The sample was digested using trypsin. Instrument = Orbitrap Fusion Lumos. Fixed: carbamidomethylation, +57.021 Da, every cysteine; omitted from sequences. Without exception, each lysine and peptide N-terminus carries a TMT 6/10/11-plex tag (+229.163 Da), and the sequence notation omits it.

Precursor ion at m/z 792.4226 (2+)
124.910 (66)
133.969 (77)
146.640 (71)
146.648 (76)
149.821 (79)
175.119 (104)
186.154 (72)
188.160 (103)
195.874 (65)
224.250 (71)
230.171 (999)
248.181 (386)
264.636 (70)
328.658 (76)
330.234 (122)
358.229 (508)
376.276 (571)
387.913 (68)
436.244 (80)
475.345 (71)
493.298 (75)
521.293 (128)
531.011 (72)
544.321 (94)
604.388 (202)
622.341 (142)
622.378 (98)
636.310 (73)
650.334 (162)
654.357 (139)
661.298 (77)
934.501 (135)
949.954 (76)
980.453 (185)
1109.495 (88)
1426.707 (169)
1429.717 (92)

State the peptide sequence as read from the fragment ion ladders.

The precursor has m/z 792.4226 and charge 2+, which gives a neutral mass of 1582.831 Da.

y series, C-terminal residue first, counted from water plus a proton (19.018):
y1 376.276: +357.258 = K(+229.16)
y2 475.345: +99.069 = V
y3 604.388: +129.043 = E
y? 934.501: +330.113 = a gap that this step does not resolve
MH+ minus the last y ion: 649.34 = a gap that this step does not resolve

Here is the b series, read from the N-terminus and starting from a proton (1.007):
b1 358.229: +357.222 = Q with the terminal +229.16
b2 521.293: +163.064 = Y
b3 650.334: +129.041 = E
b? 980.453: +330.119 = a gap that this step does not resolve
b? 1109.495: +129.042 = E
Delta (MH+ - H2O - last b): 456.33 = possibly K(+229.16) + V (order not shown)

That gives QYE<gap 330.119>EVK; these steps do not settle the rest.

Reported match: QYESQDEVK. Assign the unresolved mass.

- SQD: calculated 330.118, observed 330.119
Peptide mass: 1582.824 Da (calculated).

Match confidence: 99%
Annotation: 230.171 whole tag, 330.234 a1, 358.229 b1, 376.276 y1, 475.345 y2, 493.298 a2, 521.293 b2, 604.388 y3, 622.341 a3, 650.334 b3, 934.501 y6, 980.453 b6, 1109.495 b7